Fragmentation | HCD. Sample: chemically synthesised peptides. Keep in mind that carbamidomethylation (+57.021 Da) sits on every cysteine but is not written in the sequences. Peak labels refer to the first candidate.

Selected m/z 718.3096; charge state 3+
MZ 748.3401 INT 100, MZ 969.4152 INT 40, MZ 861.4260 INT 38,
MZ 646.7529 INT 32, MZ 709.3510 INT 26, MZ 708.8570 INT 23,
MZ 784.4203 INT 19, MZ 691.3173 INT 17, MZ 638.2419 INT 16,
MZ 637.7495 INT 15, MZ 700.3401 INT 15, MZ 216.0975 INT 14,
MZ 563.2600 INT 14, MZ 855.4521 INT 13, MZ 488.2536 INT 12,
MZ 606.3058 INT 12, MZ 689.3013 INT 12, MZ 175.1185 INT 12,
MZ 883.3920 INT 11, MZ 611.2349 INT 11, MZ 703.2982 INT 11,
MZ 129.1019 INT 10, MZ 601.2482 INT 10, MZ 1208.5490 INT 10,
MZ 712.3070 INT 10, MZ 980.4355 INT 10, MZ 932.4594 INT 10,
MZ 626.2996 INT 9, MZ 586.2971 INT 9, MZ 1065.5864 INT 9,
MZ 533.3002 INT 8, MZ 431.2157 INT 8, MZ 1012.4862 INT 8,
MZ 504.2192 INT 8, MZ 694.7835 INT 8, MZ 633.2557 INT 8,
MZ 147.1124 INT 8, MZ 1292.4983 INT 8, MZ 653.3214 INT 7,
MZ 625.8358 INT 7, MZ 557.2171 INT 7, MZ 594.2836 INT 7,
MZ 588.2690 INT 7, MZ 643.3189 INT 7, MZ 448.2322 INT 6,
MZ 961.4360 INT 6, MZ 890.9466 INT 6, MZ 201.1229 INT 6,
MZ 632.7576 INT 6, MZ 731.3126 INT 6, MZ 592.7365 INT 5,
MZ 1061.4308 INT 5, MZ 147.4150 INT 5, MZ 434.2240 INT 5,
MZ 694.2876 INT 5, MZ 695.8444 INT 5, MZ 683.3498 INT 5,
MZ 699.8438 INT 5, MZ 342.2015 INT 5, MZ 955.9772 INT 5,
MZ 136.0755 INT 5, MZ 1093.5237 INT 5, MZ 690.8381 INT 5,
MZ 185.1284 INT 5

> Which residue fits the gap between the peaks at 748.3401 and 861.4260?
Between the peaks lies a gap of 113.0859, matching leucine or isoleucine (L/I), for which the residue mass is 113.0841.

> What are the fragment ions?
175.1185 y1 +R, 448.2322 y3 +LC, 563.2600 y4 +D, 691.3173 y5 +Q, 748.3401 y6 +G, 861.4260 y7 +L, 431.2157 y7++, 932.4594 y8 +A, 883.3920 y14++, 969.4152 y16++ +GD, 216.0975 b2 +TN, 1061.4308 b9, 611.2349 b10++ +C, 1292.4983 b11 +A, 646.7529 b11++, 703.2982 b12++ +L, 731.3126 y6-NH3, 637.7495 b11-H2O++, 638.2419 b11-NH3++, 694.2876 b12-H2O++, 694.7835 b12-NH3++, 712.3070 precursor-H2O+++, 185.1284 internal-AL

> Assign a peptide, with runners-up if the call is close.
TNGDCRVEECALGQDLCR (confident)

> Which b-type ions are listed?
b2, b9, b10, b11 and b12.